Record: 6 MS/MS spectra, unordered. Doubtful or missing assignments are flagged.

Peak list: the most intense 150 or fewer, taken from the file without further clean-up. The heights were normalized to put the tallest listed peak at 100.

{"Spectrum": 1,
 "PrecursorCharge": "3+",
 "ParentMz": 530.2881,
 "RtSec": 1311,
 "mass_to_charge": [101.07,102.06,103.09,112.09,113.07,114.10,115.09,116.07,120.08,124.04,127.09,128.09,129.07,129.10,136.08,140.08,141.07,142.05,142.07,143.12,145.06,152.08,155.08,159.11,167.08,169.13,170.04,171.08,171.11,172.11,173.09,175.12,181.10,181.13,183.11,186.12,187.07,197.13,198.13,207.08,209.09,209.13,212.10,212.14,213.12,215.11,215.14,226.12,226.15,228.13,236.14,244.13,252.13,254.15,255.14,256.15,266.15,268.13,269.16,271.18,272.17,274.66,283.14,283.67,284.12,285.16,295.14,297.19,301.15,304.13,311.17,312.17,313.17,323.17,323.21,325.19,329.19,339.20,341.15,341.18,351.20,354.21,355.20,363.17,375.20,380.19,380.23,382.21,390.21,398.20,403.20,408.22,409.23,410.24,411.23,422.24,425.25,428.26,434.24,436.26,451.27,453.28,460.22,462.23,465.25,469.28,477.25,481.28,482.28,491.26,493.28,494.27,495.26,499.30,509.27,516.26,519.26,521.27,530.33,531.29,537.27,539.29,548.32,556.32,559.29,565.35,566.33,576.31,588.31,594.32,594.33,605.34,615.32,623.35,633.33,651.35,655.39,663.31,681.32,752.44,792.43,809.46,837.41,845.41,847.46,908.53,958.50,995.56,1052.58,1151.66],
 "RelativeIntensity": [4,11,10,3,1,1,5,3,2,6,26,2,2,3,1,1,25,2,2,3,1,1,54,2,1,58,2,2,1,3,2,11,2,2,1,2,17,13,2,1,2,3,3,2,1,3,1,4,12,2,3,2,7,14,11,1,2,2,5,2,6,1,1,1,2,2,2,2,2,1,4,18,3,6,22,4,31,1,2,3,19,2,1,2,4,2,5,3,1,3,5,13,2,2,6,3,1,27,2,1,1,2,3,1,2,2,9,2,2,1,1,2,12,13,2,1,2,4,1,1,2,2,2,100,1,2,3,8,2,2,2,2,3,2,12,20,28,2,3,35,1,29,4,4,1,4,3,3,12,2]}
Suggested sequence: GEPGPVGSVGPVGAVGPR
Certainty: 0.99
Could also be: none close
Modified residues: none
Chemical formula: C69H113N21O22
Calculated mass: 1587.8369 Da
Precursor error: +3.5 ppm
Backbone bonds with an ion: 16 of 17
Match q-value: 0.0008
Marked peaks:
- int GA-CO, 101.07
- imm(E), 102.06
- imm(R-NH3), 112.09
- int PG-CO, 127.09
- int PG-CO isotope, 128.09
- int GA, 129.07
- int AV-CO, 143.12
- int GS, 145.06
- int PG, 155.08
- int PV-CO, 169.13
- int AV, 171.11
- y1, 175.12
- b2, 187.07
- int PV, 197.13
- int PV isotope, 198.13
- int VGS-H2O, 226.12
- int VGA, 228.13
- int VGS, 244.13
- int PGP, 252.13
- int GPV, 254.15
- y2-NH3, 255.14
- y2-NH3 isotope, 256.15
- y2, 272.17
- b3, 284.12
- int GAVG, 285.16
- int GSVG, 301.15
- int GPVG, 311.17
- y3-NH3, 312.17
- y3-NH3 isotope, 313.17
- int PVGA, 325.19
- y3, 329.19
- b4, 341.15
- int PVGS, 341.18
- int PGPV, 351.20
- int PGPVG, 408.22
- int PGPVG isotope, 409.23
- y4-NH3, 411.23
- y4, 428.26
- int PVGAVG, 481.28
- y5-NH3, 482.28
- int PGPVGS, 495.26
- y5, 499.30
- a6, 509.27
- b6-H2O, 519.26
- b6, 537.27
- y6-NH3, 539.29
- y6, 556.32
- y7, 655.39
- b8-H2O, 663.31
- b8, 681.32
- y8, 752.44
- y9-NH3, 792.43
- y9, 809.46
- b10, 837.41
- y10, 908.53
- y11, 995.56
- y12, 1052.58
- y13, 1151.66

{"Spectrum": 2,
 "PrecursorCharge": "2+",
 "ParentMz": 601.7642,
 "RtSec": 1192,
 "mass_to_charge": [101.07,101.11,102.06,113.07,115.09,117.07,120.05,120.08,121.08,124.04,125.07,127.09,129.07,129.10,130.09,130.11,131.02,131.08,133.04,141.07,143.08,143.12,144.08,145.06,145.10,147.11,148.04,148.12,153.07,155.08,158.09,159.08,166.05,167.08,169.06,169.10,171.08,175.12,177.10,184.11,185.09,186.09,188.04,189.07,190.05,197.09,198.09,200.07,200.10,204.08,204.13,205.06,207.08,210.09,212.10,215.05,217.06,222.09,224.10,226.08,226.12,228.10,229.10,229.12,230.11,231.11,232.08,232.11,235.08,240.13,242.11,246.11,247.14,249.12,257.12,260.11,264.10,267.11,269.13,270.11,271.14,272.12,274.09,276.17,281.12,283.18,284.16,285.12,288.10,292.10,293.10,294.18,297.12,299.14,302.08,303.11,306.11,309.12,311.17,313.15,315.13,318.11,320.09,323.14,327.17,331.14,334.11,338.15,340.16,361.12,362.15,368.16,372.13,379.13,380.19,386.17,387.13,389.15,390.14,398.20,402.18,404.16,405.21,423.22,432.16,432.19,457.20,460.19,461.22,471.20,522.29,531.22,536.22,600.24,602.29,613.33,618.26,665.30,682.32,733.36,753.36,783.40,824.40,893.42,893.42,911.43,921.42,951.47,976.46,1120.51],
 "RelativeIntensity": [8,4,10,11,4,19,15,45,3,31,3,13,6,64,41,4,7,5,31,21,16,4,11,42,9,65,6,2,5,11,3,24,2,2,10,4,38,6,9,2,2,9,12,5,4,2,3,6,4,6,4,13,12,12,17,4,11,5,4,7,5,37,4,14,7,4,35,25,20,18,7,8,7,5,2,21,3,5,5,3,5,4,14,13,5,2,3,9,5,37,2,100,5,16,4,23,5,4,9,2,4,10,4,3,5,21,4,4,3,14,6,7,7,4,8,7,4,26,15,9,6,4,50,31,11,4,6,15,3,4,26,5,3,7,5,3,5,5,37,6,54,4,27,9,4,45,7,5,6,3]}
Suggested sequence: SGM[Oxidation]SAAC[Carbamidomethyl]VEFK
Certainty: 0.99
Could also be: none close
Modified residues: oxidation on M3 and carbamidomethylation on C7
Chemical formula: C49H79N13O18S2
Calculated mass: 1201.5107 Da
Precursor error: +2.6 ppm
Backbone bonds with an ion: 9 of 10
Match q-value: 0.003
Marked peaks:
- imm(K), 101.11
- imm(E), 102.06
- int AA-CO, 115.09
- a2, 117.07
- imm(F), 120.08
- imm(F) isotope, 121.08
- y1-H2O, 129.10
- y1-NH3, 130.09
- y1-H2O isotope, 130.11
- int SA-CO, 131.08
- imm(C(cam)), 133.04
- int SA-H2O, 141.07
- int AA, 143.08
- b2, 145.06
- y1, 147.11
- y1 isotope, 148.12
- int SA, 159.08
- int AC[Carbamidomethyl]-CO, 204.08
- int GM[Oxidation], 205.06
- int M[Oxidation]S-CO, 207.08
- int SAA-H2O, 212.10
- int M[Oxidation]S-H2O, 217.06
- b3-CH4SO, 228.10
- b3-CH4SO isotope, 229.10
- int VE, 229.12
- int SAA, 230.11
- int AC[Carbamidomethyl], 232.08
- int C[Carbamidomethyl]V-CO, 232.11
- int M[Oxidation]S, 235.08
- int C[Carbamidomethyl]V, 260.11
- a3, 264.10
- b3-H2O, 274.09
- y2-H2O, 276.17
- int M[Oxidation]SA-H2O, 288.10
- b3, 292.10
- b3 isotope, 293.10
- y2, 294.18
- int AAC[Carbamidomethyl], 303.11
- int M[Oxidation]SA, 306.11
- b4-CH4SO, 315.13
- int AC[Carbamidomethyl]V, 331.14
- b4-H2O, 361.12
- b4, 379.13
- b5-CH4SO, 386.17
- int C[Carbamidomethyl]VE, 389.15
- int SAAC[Carbamidomethyl], 390.14
- int AAC[Carbamidomethyl]V, 402.18
- y3-H2O, 405.21
- y3, 423.22
- b5-H2O, 432.16
- b6-CH4SO, 457.20
- int AC[Carbamidomethyl]VE, 460.19
- y4, 522.29
- int C[Carbamidomethyl]VEF, 536.22
- y5-NH3, 665.30
- y5, 682.32
- y6, 753.36
- y7, 824.40
- y8-H2O, 893.42
- y8, 911.43

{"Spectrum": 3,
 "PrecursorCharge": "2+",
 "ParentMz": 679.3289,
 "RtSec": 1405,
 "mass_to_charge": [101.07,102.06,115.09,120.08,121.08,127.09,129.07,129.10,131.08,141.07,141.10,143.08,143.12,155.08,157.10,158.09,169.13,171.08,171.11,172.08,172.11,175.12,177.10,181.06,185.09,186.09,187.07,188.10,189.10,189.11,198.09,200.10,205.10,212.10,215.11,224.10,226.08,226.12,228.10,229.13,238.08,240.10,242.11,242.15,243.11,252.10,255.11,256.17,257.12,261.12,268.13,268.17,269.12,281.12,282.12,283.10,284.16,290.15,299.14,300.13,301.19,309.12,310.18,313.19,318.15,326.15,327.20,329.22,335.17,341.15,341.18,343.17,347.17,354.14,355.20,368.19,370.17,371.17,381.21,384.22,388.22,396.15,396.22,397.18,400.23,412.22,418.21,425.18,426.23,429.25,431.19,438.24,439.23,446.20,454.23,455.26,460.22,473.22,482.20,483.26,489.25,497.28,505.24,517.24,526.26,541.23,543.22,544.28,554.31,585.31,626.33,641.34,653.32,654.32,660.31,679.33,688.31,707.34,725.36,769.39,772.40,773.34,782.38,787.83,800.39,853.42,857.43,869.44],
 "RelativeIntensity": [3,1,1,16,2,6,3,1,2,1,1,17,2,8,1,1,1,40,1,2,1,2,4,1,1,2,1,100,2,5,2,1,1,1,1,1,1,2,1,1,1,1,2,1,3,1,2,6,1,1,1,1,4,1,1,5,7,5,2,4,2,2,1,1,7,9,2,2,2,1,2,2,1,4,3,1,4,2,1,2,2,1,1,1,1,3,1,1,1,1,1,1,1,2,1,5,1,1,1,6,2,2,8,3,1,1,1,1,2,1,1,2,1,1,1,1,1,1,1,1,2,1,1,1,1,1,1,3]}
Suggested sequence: no confident match

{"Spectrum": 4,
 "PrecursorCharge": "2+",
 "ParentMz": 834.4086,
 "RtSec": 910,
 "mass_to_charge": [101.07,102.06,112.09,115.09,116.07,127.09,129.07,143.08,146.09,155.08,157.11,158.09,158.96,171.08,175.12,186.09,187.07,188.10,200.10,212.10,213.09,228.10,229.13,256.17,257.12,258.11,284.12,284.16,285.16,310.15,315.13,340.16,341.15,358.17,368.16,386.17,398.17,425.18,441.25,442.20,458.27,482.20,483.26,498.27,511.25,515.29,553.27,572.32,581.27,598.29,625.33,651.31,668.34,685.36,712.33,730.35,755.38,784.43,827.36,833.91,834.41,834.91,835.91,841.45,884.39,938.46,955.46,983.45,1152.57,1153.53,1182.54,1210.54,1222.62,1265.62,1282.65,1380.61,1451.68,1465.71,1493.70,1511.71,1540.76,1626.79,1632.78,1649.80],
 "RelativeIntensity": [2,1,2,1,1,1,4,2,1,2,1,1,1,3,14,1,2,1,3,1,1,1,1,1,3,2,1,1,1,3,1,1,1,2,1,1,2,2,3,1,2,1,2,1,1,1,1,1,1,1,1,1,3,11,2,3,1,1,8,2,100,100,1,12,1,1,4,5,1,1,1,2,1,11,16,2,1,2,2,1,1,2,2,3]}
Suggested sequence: not identified

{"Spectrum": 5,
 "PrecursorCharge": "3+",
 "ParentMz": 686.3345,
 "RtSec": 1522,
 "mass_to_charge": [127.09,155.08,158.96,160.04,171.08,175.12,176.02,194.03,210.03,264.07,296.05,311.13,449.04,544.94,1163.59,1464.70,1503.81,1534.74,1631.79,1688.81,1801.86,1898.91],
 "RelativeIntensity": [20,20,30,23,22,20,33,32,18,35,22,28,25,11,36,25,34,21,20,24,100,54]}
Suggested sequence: none found

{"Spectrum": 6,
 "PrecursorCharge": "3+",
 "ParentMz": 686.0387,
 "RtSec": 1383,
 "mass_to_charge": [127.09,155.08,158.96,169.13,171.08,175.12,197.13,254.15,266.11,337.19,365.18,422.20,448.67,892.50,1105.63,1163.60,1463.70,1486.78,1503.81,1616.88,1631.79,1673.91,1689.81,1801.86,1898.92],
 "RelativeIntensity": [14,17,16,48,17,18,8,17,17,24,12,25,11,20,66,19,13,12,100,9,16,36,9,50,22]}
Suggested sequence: unidentified

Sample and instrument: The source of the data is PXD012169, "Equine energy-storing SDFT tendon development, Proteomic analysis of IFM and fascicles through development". The biological source of the sample is Equus caballus. Laser capture microdissection of frozen SDFT sections; RapiGest solubilisation, trypsin digestion; UltiMate 3000 nanoLC on a 1 h gradient coupled to Q Exactive; label-free quantification in PEAKS. Protein cleavage by trypsin. The mass spectrometer used for acquisition was Q Exactive.